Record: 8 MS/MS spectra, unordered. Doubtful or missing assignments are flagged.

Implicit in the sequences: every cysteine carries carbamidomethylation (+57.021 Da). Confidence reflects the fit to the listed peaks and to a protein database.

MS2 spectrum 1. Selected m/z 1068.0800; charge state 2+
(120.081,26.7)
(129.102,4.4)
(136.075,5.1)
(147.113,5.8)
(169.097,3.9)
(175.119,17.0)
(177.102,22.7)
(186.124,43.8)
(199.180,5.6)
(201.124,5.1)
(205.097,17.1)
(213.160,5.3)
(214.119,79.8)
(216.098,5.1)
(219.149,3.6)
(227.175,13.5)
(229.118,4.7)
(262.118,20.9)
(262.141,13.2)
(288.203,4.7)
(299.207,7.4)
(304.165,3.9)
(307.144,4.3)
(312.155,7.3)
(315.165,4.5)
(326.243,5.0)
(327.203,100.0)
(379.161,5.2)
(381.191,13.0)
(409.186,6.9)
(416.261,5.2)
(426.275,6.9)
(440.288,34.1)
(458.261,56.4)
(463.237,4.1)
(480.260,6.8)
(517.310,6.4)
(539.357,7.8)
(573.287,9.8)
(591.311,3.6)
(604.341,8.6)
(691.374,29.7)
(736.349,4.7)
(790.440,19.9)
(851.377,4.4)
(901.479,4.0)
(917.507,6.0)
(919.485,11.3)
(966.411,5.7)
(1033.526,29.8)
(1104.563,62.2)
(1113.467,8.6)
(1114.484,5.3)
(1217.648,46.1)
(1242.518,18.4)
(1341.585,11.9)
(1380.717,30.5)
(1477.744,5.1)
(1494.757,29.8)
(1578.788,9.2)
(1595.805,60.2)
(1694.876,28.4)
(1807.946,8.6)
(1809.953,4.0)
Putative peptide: NVILVTNYIANEVSSTQIR via the M+1 peak
Probability: 99%
Could also be: nothing close
Explained intensity: 71%
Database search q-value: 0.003
Peak identities: imm. Y 136.08; y1 175.12; a2 186.12; internal-IL-CO 199.18; internal-VT 201.12; internal-VI 213.16; b2 214.12; internal-TN 216.10; internal-IL 227.18; internal-EV 229.12; y2 288.20; a3 299.21; internal-VTN 315.17; internal-VIL 326.24; b3 327.20; internal-TNY 379.16; y3 416.26; b4 440.29; y4 517.31; b5 539.36; y5 604.34; y6 691.37; y7 790.44; y8-H2O 901.48; b8 917.51; y8 919.49; y9 1033.53; y10 1104.56; y11 1217.65; y12 1380.72; y13 1494.76; y14-NH3 1578.79; y14 1595.81; y15 1694.88; y16 1807.95

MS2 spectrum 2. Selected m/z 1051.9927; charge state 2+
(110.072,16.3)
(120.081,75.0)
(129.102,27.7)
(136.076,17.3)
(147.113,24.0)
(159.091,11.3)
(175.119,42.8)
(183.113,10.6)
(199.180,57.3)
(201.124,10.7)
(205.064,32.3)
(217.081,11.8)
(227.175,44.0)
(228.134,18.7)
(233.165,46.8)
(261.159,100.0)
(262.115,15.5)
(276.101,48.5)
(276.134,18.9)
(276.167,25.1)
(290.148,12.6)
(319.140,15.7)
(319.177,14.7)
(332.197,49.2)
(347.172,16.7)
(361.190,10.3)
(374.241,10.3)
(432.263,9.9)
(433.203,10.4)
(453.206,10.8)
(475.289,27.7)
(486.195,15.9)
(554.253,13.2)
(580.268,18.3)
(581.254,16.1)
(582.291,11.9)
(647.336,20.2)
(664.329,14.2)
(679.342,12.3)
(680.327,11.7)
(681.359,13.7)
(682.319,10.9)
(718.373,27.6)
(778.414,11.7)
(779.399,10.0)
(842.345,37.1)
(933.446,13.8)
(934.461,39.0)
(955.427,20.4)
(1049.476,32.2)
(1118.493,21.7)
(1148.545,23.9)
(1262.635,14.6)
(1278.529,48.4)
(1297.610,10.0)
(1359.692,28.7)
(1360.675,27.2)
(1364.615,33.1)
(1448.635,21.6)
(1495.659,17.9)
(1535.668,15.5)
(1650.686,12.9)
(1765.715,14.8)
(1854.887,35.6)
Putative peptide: LFAAGFMSEVDTDAGDTLNK via the M+1 peak
Probability: 99%
Could also be: nothing close
Explained intensity: 37%
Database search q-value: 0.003
Peak identities: imm. F 120.08; y1-H2O 129.10; y1 147.11; a2 233.17; b2 261.16; internal-AGF 276.13; internal-FAA 290.15; b3 332.20; internal-FAAG 347.17; y3 374.24; y4 475.29; y6 647.34; y7 718.37; y10 1049.48; y11 1148.55; y13 1364.62; y14 1495.66

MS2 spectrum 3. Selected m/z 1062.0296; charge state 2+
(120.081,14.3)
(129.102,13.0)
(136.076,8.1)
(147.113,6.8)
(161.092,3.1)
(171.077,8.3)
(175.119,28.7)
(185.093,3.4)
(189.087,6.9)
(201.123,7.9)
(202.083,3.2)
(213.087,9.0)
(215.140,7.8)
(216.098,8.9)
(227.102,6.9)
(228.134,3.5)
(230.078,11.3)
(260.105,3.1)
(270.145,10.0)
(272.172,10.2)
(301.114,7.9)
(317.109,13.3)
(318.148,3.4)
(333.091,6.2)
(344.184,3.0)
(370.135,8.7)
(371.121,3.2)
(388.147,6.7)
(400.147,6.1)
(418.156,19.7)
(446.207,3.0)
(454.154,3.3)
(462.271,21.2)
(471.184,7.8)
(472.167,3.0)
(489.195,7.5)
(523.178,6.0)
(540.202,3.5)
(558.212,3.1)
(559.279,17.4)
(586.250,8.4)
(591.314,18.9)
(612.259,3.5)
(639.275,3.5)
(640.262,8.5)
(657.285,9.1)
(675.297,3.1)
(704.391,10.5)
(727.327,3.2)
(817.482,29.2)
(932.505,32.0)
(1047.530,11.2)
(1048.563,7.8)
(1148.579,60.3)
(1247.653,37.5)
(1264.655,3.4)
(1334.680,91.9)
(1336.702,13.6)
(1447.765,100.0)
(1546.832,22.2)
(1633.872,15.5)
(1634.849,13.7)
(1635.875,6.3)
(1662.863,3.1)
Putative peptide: TSNDASVLSVTDDLIESSIR via the M+1 peak
Probability: 99%
Could also be: nothing close
Explained intensity: 74%
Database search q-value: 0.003
Peak identities: a2 161.09; b2-H2O 171.08; y1 175.12; b2 189.09; internal-LS 201.12; internal-SN 202.08; internal-ND 230.08; internal-NDA 301.11; internal-SND 317.11; internal-SNDA 388.15; b4-H2O 400.15; b4 418.16; y4 462.27; b5-H2O 471.18; b5-NH3 472.17; b5 489.20; b6-H2O 558.21; y5 591.31; b7-H2O 657.29; b7 675.30; y6 704.39; y7 817.48; y8 932.51; y9 1047.53; y10 1148.58; y11 1247.65; y12 1334.68; y13 1447.77; y14 1546.83; y15 1633.87; y15 13C 1634.85; y15 13C2 1635.88

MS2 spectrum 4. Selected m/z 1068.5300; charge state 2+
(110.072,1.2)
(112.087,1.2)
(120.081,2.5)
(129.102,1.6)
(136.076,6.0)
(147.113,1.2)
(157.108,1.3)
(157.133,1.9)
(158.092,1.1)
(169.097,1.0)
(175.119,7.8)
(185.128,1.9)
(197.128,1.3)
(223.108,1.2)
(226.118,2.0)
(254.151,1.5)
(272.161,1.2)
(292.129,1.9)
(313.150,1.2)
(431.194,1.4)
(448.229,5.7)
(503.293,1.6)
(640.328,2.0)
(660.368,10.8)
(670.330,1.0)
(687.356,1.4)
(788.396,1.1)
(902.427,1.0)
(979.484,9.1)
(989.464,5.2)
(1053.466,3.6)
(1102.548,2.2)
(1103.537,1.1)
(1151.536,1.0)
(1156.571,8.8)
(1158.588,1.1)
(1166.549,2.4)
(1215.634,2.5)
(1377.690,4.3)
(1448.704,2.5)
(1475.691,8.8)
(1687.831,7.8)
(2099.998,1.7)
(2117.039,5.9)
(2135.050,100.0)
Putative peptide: YQRPAAPSLGDFGDVLGSER via the M+1 peak
Probability: 90%
Could also be: nothing close
Explained intensity: 77%
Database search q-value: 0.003
Peak identities: imm. R-NH3 112.09; imm. F 120.08; imm. Y 136.08; y1-H2O 157.11; y1-NH3 158.09; y1 175.12; b2 292.13; b3 448.23; y6 660.37; b6-NH3 670.33; b6 687.36; y9 979.48; y11 1151.54; b11 1156.57; y14 1448.70; b14 1475.69; b16 1687.83; p 2135.05

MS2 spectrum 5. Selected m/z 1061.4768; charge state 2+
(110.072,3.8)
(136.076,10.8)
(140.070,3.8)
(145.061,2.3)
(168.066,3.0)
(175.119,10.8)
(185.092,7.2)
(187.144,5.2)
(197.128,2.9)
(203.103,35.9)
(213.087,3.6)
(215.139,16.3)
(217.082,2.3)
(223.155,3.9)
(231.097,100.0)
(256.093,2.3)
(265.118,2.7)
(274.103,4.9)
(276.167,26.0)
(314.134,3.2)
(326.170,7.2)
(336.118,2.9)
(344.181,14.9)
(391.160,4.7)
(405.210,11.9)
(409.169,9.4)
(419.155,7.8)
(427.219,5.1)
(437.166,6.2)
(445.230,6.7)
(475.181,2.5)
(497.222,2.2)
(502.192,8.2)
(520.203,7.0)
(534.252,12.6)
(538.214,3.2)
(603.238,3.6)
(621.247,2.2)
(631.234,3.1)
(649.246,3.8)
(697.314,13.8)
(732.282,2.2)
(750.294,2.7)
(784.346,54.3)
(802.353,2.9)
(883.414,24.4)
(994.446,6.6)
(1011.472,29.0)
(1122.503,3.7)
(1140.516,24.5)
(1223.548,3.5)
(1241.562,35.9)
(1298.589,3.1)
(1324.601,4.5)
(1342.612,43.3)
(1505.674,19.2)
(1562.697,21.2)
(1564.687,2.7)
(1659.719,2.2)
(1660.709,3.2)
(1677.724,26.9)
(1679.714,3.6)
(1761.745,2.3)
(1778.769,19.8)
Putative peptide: TEITN[Deamidated]GYTTEQVSYEETR
Probability: 90%
Could also be: nothing close
Explained intensity: 86%
Peak identities: imm. Y 136.08; y1 175.12; internal-IT-CO 187.14; internal-IT-H2O 197.13; a2 203.10; b2-H2O 213.09; internal-IT 215.14; internal-TN[Deamidated] 217.08; b2 231.10; internal-TN[Deamidated]G-H2O 256.09; internal-YT 265.12; internal-TN[Deamidated]G 274.10; y2 276.17; b3-H2O 326.17; internal-N[Deamidated]GY 336.12; b3 344.18; y3 405.21; b4-H2O 427.22; internal-TN[Deamidated]GY 437.17; b4 445.23; y4 534.25; y5 697.31; y6 784.35; y7 883.41; y8-NH3 994.45; y8 1011.47; y9-H2O 1122.50; y9 1140.52; y10-H2O 1223.55; y10 1241.56; y11-H2O 1324.60; y11 1342.61; y12 1505.67; y13 1562.70; y14-H2O 1659.72; y14-NH3 1660.71; y14 1677.72; y15-NH3 1761.75; y15 1778.77

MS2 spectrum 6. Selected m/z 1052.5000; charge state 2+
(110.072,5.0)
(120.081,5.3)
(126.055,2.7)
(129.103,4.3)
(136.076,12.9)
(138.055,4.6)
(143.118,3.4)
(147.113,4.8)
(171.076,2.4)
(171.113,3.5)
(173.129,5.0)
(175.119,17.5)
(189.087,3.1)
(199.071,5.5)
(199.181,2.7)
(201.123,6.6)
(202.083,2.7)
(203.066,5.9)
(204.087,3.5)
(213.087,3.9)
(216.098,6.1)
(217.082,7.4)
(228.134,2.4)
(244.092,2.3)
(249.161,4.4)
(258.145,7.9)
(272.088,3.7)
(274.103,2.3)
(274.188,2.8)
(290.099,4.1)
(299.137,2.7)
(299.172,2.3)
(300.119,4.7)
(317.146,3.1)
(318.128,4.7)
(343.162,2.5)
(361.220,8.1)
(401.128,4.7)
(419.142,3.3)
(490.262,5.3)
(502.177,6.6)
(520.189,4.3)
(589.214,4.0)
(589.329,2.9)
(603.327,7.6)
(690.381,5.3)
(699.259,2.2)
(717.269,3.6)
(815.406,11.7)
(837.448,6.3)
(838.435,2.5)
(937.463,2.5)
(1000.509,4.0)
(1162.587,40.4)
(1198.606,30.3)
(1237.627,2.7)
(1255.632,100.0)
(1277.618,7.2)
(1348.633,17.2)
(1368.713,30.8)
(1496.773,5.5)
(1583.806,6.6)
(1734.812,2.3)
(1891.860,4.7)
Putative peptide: SDSETSQIGPTYFTVESVR via the M+1 peak
Probability: 99%
Could also be: nothing close
Explained intensity: 69%
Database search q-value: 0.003
Peak identities: imm. F 120.08; imm. Y 136.08; internal-IG-CO 143.12; internal-TS-H2O 171.08; internal-IG 171.11; internal-TV-CO 173.13; y1 175.12; internal-TS 189.09; internal-SE-H2O 199.07; internal-TV 201.12; b2 203.07; internal-SQ 216.10; internal-SE 217.08; b3-H2O 272.09; y2 274.19; b3 290.10; internal-TSQ-H2O 299.14; internal-QIG 299.17; internal-SET-H2O 300.12; internal-TSQ 317.15; internal-SET 318.13; y3 361.22; b4-H2O 401.13; b4 419.14; y4 490.26; b5-H2O 502.18; b5 520.19; b6-H2O 589.21; y5 589.33; y6 690.38; b7-H2O 717.27; y7 837.45; y8 1000.51; y10 1198.61; y11-H2O 1237.63; y11 1255.63; y12 1368.71; y13 1496.77; y14 1583.81

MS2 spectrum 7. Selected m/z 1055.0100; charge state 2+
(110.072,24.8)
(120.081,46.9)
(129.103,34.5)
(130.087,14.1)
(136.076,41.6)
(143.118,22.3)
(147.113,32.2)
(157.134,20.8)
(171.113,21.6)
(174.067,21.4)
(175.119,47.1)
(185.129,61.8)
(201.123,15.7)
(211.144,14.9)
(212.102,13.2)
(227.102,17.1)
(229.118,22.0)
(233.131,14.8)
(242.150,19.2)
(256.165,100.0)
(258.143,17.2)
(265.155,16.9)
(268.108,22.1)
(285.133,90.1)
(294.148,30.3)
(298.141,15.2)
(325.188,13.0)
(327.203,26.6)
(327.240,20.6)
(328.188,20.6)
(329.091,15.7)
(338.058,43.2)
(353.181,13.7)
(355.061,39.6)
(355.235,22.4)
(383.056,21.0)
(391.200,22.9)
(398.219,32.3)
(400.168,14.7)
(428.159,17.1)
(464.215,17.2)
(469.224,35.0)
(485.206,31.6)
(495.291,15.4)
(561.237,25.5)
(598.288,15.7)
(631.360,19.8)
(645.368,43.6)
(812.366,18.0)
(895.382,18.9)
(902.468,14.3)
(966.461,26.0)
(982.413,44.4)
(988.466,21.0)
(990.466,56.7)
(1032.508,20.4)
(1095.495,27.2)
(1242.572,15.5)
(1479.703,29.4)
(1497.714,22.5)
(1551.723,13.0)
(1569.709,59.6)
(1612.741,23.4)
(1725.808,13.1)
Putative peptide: ALAVANPETFLSCSN[Deamidated]DASIK
Probability: 80%
Could also be: nothing close
Peak identities: imm. F 120.08; y1-H2O 129.10; y1-NH3 130.09; y1 147.11; a2 157.13; b2 185.13; internal-AVA 242.15; b3 256.17; a4 327.24; b4 355.24; y8 895.38; y9 982.41; y10 1095.50; y11 1242.57; y14 1569.71

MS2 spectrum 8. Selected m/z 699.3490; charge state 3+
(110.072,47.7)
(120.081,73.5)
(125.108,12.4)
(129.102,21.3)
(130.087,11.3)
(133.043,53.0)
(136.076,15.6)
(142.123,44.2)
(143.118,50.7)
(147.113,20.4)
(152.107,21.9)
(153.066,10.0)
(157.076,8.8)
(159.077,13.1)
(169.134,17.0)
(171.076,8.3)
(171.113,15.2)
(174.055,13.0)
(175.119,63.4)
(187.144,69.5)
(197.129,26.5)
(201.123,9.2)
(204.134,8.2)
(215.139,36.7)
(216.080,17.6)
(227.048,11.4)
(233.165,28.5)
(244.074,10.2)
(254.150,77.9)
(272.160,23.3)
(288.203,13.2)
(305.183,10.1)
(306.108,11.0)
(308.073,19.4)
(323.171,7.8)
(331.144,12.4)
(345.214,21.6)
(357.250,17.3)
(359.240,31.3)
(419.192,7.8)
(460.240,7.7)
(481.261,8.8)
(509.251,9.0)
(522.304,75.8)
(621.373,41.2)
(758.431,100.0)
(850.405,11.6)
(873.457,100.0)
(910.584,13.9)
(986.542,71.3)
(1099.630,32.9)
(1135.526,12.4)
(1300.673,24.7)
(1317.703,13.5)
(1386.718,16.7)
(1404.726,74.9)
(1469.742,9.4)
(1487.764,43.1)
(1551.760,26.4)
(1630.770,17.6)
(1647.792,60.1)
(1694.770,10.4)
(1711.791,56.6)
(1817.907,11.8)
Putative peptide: LTGLCM[Oxidation]SW[Dioxidation]LIDHVYAIR
Probability: 90%
Could also be: nothing close
Explained intensity: 73%
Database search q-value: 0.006
Peak identities: imm. H 110.07; imm. C(cam) 133.04; imm. Y 136.08; internal-GL-CO 143.12; internal-TG 159.08; internal-GL 171.11; y1 175.12; a2 187.14; b2-H2O 197.13; b2 215.14; b3-H2O 254.15; b3 272.16; y2 288.20; internal-SW[Dioxidation] 306.11; internal-CM[Oxidation] 308.07; internal-GLC 331.14; y3 359.24; internal-SW[Dioxidation]L 419.19; y4 522.30; y5 621.37; y6 758.43; y7 873.46; y8 986.54; y9 1099.63; y10-NH3 1300.67; y10 1317.70; y11-H2O 1386.72; y11 1404.73; y12-CH4SO 1487.76; y12 1551.76; y13-CH4SO 1647.79; y13-NH3 1694.77; y13 1711.79; y15-CH4SO 1817.91

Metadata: Species listed for the study: Spodoptera frugiperda and Trichoplusia ni. Proteins were subjected to digestion with trypsin. Peaks come from MaxQuant's processed lists, in which most multiply charged fragments are given as 1+.